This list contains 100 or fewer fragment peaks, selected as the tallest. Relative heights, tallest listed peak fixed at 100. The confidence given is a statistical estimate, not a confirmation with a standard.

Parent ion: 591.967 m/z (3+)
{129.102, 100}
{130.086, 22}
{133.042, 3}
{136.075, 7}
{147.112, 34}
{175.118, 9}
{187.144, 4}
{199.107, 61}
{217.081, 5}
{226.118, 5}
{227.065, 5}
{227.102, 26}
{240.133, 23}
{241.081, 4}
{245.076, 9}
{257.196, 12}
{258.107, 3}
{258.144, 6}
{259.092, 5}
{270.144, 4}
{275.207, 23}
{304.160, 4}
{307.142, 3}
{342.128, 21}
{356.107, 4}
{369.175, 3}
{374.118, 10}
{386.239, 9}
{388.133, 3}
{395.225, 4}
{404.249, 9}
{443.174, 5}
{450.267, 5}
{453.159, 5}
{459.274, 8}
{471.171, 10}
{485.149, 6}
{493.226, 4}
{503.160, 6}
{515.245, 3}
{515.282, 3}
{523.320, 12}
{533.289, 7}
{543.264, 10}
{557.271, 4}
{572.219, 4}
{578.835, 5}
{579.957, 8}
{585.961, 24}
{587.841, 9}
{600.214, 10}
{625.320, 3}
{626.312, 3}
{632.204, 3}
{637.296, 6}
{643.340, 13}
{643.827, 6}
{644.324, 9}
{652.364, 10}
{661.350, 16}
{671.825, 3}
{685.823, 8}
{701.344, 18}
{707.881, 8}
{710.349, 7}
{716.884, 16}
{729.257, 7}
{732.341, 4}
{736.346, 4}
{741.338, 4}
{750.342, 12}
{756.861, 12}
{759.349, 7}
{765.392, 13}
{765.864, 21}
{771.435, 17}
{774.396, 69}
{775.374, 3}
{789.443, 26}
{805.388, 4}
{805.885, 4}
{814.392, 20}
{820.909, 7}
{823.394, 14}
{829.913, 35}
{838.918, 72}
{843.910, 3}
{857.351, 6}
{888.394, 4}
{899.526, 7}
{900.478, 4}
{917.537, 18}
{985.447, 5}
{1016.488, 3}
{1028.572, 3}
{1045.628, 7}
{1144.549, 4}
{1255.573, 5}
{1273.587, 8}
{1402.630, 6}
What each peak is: 129.10 y1-H2O; 130.09 y1-NH3; 147.11 y1; 199.11 a2; 217.08 internal-ED-CO; 227.07 internal-ED-H2O; 227.10 b2; 241.08 internal-EE-H2O; 245.08 internal-ED; 257.20 y2-H2O; 258.11 internal-QE; 258.14 y4-H2O²⁺; 259.09 internal-EE; 275.21 y2; 342.13 b3; 356.11 internal-EDE-H2O; 374.12 internal-EDE; 386.24 y3-H2O; 388.13 internal-EEE; 395.23 y6²⁺; 404.25 y3; 443.17 a4; 450.27 y7-H2O²⁺; 453.16 b4-H2O; 459.27 y7²⁺; 471.17 b4; 493.23 b8²⁺; 503.16 internal-EDEE; 515.25 internal-KQEE; 515.28 y4-H2O; 523.32 y8²⁺; 533.29 y4; 557.27 b9²⁺; 572.22 a5; 578.84 y9-H2O²⁺; 585.96 p-H2O³⁺; 587.84 y9²⁺; 600.21 b5; 643.34 y5-H2O; 644.32 y5-NH3; 652.36 y10²⁺; 661.35 y5; 685.82 b11²⁺; 707.88 y11-H2O²⁺; 716.88 y11²⁺; 729.26 b6; 741.34 b12-H2O²⁺; 750.34 b12²⁺; 765.39 y12-H2O²⁺; 771.44 y6-H2O; 774.40 y12²⁺; 789.44 y6; 805.39 b13-H2O²⁺; 805.89 b13-NH3²⁺; 814.39 b13²⁺; 829.91 y13-H2O²⁺; 838.92 y13²⁺; 857.35 b7; 899.53 y7-H2O; 917.54 y7; 985.45 b8; 1045.63 y8
Call: PEDEEEKKKQEEKK (0.99)
Modified residues: none
Elemental formula: C74H124N20O30
Theoretical neutral mass: 1772.8792 Da
Matched intensity: 78%
Measured neutral mass: 1772.879 Da
Order not shown by the fragments: none

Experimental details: Species of origin: Homo sapiens. Recorded for this sample: clinical group: histologically normal; time: fetal; material: liver; extract: basic reversed-phase peptide fractionation; method: basic reversed-phase fractionation, LTQ Orbitrap Elite; fraction: 01. The experiment used HCD for fragmentation.